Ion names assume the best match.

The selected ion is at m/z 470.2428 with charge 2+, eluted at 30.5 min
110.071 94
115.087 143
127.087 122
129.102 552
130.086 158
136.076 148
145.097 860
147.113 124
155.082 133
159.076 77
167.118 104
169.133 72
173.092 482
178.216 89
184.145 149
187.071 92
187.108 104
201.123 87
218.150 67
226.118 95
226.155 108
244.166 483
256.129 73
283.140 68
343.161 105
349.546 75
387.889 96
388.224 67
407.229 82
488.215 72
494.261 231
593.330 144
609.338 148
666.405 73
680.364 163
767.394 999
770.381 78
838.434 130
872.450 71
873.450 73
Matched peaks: 767.394 [y7], 145.097 [a2], 129.102 [y1-18], 244.166 [y2], 173.092 [b2], 494.261 [y4], 680.364 [y6], 130.086 [y1-17], 136.076 [Y immonium], 593.330 [y5], 155.082 [b2-18], 838.434 [y8], 147.113 [y1], 226.155 [y2-18], 187.108 [int(SV)], 407.229 [y3], 159.076 [int(AS)]
Proposed peptide: TASSVSYPK
Estimated probability: 99%
Modifications: none
Chemical formula: C41H66N10O15
Calculated monoisotopic mass: 938.4709 Da
Backbone bonds with an ion: 8 of 8
Neutral mass: 938.471 Da
Residues the ladder does not order: none

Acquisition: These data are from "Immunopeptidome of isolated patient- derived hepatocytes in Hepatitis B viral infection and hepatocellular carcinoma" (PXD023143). organism=Homo sapiens. Conditions of this sample: extract: HLA-I bound peptides (immunoprecipitation). Data were acquired on peptides that had not been treated with a protease. Measured on Orbitrap Fusion Lumos (HCD).